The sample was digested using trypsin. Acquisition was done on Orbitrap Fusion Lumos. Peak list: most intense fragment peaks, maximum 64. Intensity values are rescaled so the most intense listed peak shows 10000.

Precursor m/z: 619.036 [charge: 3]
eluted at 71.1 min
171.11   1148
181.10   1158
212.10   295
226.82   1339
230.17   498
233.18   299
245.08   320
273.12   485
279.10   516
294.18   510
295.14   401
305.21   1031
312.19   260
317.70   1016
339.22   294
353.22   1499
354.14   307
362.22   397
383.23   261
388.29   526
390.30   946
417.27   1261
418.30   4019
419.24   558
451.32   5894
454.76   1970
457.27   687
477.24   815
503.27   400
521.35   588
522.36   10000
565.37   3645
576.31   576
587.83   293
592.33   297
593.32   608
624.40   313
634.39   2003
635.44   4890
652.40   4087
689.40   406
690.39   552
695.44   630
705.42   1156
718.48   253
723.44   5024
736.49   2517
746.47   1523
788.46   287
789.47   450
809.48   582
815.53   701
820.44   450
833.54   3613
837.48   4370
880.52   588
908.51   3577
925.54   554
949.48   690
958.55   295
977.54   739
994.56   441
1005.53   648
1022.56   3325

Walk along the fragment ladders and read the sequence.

A neutral mass of 1854.086 Da follows from the precursor at m/z 619.036 with charge 3+.

y series, read from the C-terminus, starting from water plus a proton (19.018):
y1 451.32: +432.30 = K(+304.21)
y2 522.36: +71.04 = A
y3 635.44: +113.08 = L/I
y4 736.49: +101.05 = T
y5 833.54: +97.05 = P
From the final y ion to the full peptide (MH+): 1021.55 = unidentified residues

The b ladder begins at 1.007 (a proton) and is read from the N-terminus:
b1 418.30: +417.29 = L/I with the terminal +304.21
b2 565.37: +147.07 = F
b3 652.40: +87.03 = S
b4 723.44: +71.04 = A
b5 837.48: +114.04 = N
b6 908.51: +71.03 = A
b7 1022.56: +114.05 = N

The matched peptide reads [TMTpro]-IFSANANPTLAK[TMTpro] and has a calculated mass of 1854.086 Da. The steps do not tell L from I, so the letters chosen there are not shown by the ladders.

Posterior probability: 99%
Peak annotations: 212.10 is NP internal, 273.12 is SAN internal, 294.18 is PTL-18 internal, 305.21 is tag ion, 312.19 is PTL internal, 383.23 is PTLA internal, 390.30 is a1, 417.27 is y5^2+, 418.30 is b1, 451.32 is y1, 522.36 is y2, 565.37 is b2, 624.40 is a3, 634.39 is b3-18, 635.44 is y3, 652.40 is b3, 695.44 is a4, 705.42 is b4-18, 718.48 is y4-18, 723.44 is b4, 736.49 is y4, 809.48 is a5, 815.53 is y5-18, 833.54 is y5, 837.48 is b5, 880.52 is a6, 908.51 is b6, 994.56 is a7, 1005.53 is b7-17, 1022.56 is b7